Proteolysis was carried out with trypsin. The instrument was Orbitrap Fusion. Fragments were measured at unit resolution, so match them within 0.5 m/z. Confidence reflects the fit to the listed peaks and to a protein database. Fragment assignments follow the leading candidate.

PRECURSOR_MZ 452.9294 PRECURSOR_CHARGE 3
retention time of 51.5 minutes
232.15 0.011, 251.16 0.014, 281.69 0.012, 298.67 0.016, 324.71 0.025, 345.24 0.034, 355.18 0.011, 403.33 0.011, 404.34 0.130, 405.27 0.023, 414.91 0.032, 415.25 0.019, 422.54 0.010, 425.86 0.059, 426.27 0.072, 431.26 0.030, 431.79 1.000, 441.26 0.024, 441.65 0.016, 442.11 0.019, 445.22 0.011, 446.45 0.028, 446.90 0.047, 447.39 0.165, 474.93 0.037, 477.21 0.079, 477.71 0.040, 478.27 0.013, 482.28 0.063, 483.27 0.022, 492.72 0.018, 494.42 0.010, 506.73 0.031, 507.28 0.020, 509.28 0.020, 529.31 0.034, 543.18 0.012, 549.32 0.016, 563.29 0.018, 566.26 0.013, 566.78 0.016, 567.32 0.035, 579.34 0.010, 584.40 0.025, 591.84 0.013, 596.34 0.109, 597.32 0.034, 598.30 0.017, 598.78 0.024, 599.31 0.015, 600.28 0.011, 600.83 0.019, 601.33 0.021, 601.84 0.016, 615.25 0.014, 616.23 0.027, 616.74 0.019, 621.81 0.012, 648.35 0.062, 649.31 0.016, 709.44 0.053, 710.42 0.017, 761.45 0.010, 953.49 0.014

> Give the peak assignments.
* 345.24 = y3
* 404.34 = b1
* 405.27 = b1 13C
* 447.39 = p-18(3+)
* 477.21 = y8(2+)
* 482.28 = y4
* 506.73 = b6(2+)
* 596.34 = y5
* 597.32 = y5 13C
* 648.35 = b3
* 649.31 = b3 13C
* 709.44 = y6
* 710.42 = y6 13C

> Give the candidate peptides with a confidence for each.
[TMTpro]-VPM[Oxidation]INHLGR (0.99)

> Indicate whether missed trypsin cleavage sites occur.
No.